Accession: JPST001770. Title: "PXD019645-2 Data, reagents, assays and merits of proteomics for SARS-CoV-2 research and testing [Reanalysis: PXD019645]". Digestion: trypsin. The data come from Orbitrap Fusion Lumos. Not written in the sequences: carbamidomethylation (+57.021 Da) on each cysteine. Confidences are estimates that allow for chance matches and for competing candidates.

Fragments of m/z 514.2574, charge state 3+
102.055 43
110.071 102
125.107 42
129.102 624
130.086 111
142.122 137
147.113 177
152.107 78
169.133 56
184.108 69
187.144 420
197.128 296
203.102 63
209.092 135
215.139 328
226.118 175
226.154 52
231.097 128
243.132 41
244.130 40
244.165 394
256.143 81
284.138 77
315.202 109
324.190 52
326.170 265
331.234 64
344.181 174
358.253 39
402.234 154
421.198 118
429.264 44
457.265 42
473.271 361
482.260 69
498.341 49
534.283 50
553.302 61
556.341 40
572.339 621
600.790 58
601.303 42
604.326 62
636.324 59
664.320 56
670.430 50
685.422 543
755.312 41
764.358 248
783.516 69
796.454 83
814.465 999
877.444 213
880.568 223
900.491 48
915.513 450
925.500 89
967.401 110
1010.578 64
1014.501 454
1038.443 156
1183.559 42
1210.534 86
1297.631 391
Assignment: DKPWHICASDAIK
Assignment confidence: almost certain, 99%
Elemental formula: C68H105N19O20S | Calculated mass: 1539.7504 Da | Intensity explained: 29% | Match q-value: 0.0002 | Observed mass: 1539.750 Da | Order not fixed by the main ion series: D1-K2, A8-D10, A11-I12
Marked peaks:
102.055 43 unknown
110.071 102 imm(H)
125.107 42 unknown
129.102 624 y1-H2O
130.086 111 y1-NH3
142.122 137 unknown
147.113 177 y1
152.107 78 unknown
169.133 56 unknown
184.108 69 unknown
187.144 420 unknown
197.128 296 unknown
203.102 63 unknown
209.092 135 unknown
215.139 328 unknown
226.118 175 b2-H2O
226.154 52 unknown
231.097 128 unknown
243.132 41 unknown
244.130 40 b2
244.165 394 unknown
256.143 81 unknown
284.138 77 unknown
315.202 109 unknown
324.190 52 unknown
326.170 265 unknown
331.234 64 y3
344.181 174 unknown
358.253 39 unknown
402.234 154 unknown
421.198 118 internal PWH
429.264 44 unknown
457.265 42 unknown
473.271 361 unknown
482.260 69 unknown
498.341 49 unknown
534.283 50 internal PWHI
553.302 61 unknown
556.341 40 unknown
572.339 621 unknown
600.790 58 y10++
601.303 42 unknown
604.326 62 y6
636.324 59 a5
664.320 56 b5
670.430 50 unknown
685.422 543 unknown
755.312 41 unknown
764.358 248 y7
783.516 69 unknown
796.454 83 unknown
814.465 999 unknown
877.444 213 y8
880.568 223 unknown
900.491 48 unknown
915.513 450 unknown
925.500 89 unknown
967.401 110 unknown
1010.578 64 unknown
1014.501 454 y9
1038.443 156 unknown
1183.559 42 y10-NH3
1210.534 86 b10
1297.631 391 y11